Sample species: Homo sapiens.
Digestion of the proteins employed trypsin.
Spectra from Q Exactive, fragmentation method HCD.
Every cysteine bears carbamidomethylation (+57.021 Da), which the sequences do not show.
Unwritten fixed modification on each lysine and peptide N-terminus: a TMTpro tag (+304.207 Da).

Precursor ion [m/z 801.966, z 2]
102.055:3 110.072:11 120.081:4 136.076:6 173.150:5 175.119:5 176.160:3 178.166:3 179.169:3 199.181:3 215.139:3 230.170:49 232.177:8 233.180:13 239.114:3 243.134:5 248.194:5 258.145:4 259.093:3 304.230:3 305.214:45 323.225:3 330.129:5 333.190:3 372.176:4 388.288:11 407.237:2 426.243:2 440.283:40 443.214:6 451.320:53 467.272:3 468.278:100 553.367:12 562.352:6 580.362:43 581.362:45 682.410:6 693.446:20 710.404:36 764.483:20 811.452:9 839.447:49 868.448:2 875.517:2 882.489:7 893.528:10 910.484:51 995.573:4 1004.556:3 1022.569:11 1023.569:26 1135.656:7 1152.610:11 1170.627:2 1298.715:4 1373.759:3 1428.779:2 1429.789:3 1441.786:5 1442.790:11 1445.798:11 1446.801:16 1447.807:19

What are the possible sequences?
YIEEAIEK, 99%

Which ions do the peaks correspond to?
imm(E)	102.055
imm(Y)	136.076
int. IE-CO	215.139
int. IE	243.134
int. EE	259.093
intact tag	305.214
int. EEA	330.129
int. IEE	372.176
a1	440.283
int. IEEA	443.214
y1	451.320
b1	468.278
a2	553.367
y2-H2O	562.352
y2	580.362
b2	581.362
a3	682.410
y3	693.446
b3	710.404
y4	764.483
a4	811.452
b4	839.447
y5-H2O	875.517
a5	882.489
y5	893.528
b5	910.484
a6	995.573
y6-H2O	1004.556
y6	1022.569
b6	1023.569
y7	1135.656
b7	1152.610

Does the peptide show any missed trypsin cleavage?
Zero.